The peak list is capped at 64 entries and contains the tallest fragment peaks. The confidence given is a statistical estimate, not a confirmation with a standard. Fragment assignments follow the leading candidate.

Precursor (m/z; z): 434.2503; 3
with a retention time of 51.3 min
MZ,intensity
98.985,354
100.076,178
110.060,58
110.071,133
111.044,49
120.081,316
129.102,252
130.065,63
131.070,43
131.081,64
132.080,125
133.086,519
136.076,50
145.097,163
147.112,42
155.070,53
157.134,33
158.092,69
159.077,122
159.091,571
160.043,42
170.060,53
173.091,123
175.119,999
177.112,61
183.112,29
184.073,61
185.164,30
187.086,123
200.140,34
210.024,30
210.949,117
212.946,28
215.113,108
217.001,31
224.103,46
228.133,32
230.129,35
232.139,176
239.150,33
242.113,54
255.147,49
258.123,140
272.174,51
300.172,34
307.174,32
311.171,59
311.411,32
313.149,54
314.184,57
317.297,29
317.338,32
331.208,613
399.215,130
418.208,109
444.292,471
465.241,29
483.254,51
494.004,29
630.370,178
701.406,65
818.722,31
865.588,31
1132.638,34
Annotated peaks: 175.119 -> y(1); 232.139 -> y(2); 331.208 -> y(3); 444.292 -> y(4); 630.370 -> y(5); 701.406 -> y(6); 173.091 -> b(2); 158.092 -> y(1)-NH3; 215.113 -> y(2)-NH3; 314.184 -> y(3)-NH3; 307.174 -> y(5)-NH3++; 242.113 -> b(3)-H2O; 313.149 -> b(4)-H2O; 483.254 -> b(6)-H2O; 145.097 -> a(2); 131.081 -> int(SA-CO); 159.077 -> int(SA); 228.133 -> int(GVA); 230.129 -> int(AW-CO); 258.123 -> int(AW); 272.174 -> int(WI-CO); 300.172 -> int(WI); 159.091 -> imm(W)
Peptide call: ATSALGVAWIVGR
Conf.: 0.99
Modifications: none | Formula: C59H97N17O16 | Calculated monoisotopic mass: 1299.7299 Da | Cleavages seen: 7 of 12 | Observed mass: 1299.729 Da

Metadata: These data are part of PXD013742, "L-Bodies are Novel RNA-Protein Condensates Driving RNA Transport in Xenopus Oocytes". The sample comes from Xenopus laevis. Sample conditions: material: oocyte lysate, cross-linked, size-exclusion void-volume fractions; time: stage II oocyte. Cleaved with trypsin. MS used: Q Exactive.